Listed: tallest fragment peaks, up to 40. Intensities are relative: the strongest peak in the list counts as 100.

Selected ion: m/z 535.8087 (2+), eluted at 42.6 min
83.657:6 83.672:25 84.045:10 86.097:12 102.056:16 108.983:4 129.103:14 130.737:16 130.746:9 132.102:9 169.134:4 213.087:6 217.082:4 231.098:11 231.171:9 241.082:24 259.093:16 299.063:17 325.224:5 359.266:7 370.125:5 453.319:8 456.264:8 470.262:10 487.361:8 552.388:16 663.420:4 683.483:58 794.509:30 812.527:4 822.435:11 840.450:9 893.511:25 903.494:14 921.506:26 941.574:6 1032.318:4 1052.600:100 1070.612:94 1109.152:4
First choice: EEEPVKKVL (confident)
Modifications: none; Calculated monoisotopic mass: 1069.6019 Da; Precursor error: +0.9 ppm; Intensity explained: 60%; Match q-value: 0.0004; Protein match: Heterogeneous nuclear ribonucleoprotein A/B (HNRNPAB, Q99729); Location: 204-212; Taxon: Homo sapiens; Precursor neutral mass: 1069.603 Da; Residues whose order the peaks leave open: P4-V5
Fragment annotation: 1070.61 parent; 683.48 y6; 794.51 y7-H2O; 921.51 b8-H2O; 241.08 b2-H2O; 102.06 a1; 259.09 b2; 552.39 int. PVKKV; 86.10 immonium L/I; 822.44 b7-H2O; 231.10 a2; 470.26 b8²⁺; 84.05 immonium E-H2O; 132.10 y1; 840.45 b7; 231.17 y2; 453.32 int. PVKK; 487.36 y4; 359.27 y3; 941.57 y8; 325.22 int. PVK; 370.13 b3-H2O; 812.53 y7

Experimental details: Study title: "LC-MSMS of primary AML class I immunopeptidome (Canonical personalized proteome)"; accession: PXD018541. The biological source of the sample is Homo sapiens. The sample: material: xenograft tumor from NSG mouse; clinical group: acute myeloid leukemia; extract: MHC class I peptides. Sample preparation did not include digestion with a protease. MS used: Q Exactive HF.